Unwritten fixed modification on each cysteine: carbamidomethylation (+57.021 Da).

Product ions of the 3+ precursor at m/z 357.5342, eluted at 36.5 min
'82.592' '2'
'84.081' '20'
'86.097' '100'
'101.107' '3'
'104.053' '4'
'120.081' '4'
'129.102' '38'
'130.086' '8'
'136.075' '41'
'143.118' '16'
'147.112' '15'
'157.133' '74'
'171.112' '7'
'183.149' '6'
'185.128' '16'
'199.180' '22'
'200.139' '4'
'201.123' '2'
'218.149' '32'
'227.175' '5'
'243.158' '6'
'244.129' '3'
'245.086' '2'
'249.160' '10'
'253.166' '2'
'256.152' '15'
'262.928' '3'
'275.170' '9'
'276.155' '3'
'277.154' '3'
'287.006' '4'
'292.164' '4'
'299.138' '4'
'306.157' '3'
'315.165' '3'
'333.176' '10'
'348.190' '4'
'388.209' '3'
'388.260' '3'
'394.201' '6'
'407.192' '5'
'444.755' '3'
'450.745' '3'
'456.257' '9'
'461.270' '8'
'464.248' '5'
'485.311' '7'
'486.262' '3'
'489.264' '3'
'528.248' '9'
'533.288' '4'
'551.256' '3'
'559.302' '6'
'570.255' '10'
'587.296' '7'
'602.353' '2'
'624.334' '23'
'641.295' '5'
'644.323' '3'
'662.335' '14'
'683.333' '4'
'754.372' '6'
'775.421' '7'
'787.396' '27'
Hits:
1) VALYYKDAK, almost certain
Molecular formula: C51H79N11O14
Precursor error: -0.0 ppm
Bond coverage: 8 of 8
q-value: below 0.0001
From protein: acetate--CoA ligase (BATR1942_12650, A0ABM5M020)
Position in protein: 61-69
Observed mass: 1069.581 Da
Residues the ladder does not order: none
Interpreted peaks: 147.112 [y(1)] | 218.149 [y(2)] | 333.176 [y(3)] | 461.270 [y(4)] | 624.334 [y(5)] | 787.396 [y(6)] | 394.201 [y(6) 2+] | 450.745 [y(7) 2+] | 486.262 [y(8) 2+] | 171.112 [b(2)] | 129.102 [y(1)-H2O] | 130.086 [y(1)-NH3] | 200.139 [y(2)-H2O] | 201.123 [y(2)-NH3] | 315.165 [y(3)-H2O] | 143.118 [a(2)] | 157.133 [AL-CO internal] | 185.128 [AL internal] | 244.129 [KD internal] | 249.160 [LY-CO internal] | 277.154 [LY internal] | 292.164 [YK internal] | 348.190 [ALY internal] | 407.192 [YKD internal] | 570.255 [YYKD internal] | 84.081 [imm. K-NH3] | 86.097 [imm. L/I] | 101.107 [imm. K] | 136.075 [imm. Y]

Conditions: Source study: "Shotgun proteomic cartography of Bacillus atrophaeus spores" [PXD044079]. The sample derives from Bacillus atrophaeus ATCC 9372. Sample conditions: strain: ATCC 9372; material: spores; extract: SDS-PAGE single band, trypsin digest. The digestion used trypsin. Which instrument? Q Exactive HF.